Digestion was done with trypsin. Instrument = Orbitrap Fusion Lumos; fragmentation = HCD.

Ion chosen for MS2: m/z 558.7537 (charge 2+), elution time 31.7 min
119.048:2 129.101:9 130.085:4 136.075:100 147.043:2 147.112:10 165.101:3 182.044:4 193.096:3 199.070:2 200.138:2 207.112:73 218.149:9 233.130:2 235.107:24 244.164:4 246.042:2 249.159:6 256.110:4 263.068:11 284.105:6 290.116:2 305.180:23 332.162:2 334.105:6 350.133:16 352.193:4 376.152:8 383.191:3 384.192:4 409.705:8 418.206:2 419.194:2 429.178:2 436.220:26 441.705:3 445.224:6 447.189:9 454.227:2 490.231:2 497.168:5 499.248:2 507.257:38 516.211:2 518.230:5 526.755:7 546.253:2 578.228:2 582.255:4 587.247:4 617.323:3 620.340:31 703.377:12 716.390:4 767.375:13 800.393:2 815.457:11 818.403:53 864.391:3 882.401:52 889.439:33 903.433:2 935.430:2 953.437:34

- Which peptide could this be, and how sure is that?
  #1 YADM[Oxidation]LAMSAK (0.99)

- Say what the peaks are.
  y1-H2O: 129.101
y1-NH3: 130.085
Y immonium: 136.075
y1: 147.112
y2-H2O: 200.138
a2: 207.112
y2: 218.149
b2: 235.107
DM[Oxidation] internal: 263.068
AMS internal: 290.116
y3: 305.180
M[Oxidation]LA internal: 332.162
ADM[Oxidation] internal: 334.105
b3: 350.133
y7-CH4SO^2+: 352.193
DM[Oxidation]L internal: 376.152
y7^2+: 384.192
y8-CH4SO^2+: 409.705
y4-H2O: 418.206
y4-NH3: 419.194
y4: 436.220
y8^2+: 441.705
ADM[Oxidation]L internal: 447.189
y5-NH3: 490.231
b4: 497.168
y5: 507.257
parent-CH4SO^2+: 526.755
b5-CH4SO: 546.253
y6: 620.340
y7-CH4SO: 703.377
y7: 767.375
y8-CH4SO: 818.403
y8-H2O: 864.391
y8: 882.401
y9-CH4SO: 889.439
y9-H2O: 935.430
y9: 953.437

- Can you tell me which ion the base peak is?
  m/z: 136.075 | Ion: Y immonium | Description: the immonium ion of tyrosine

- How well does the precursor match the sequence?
  The calculated m/z equals 558.7568; accordingly, the error equals -5.6 ppm.

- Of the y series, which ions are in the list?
  y1, y2, y3, y4, y5, y6, y7, y8 and y9.

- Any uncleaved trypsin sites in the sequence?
  No, none.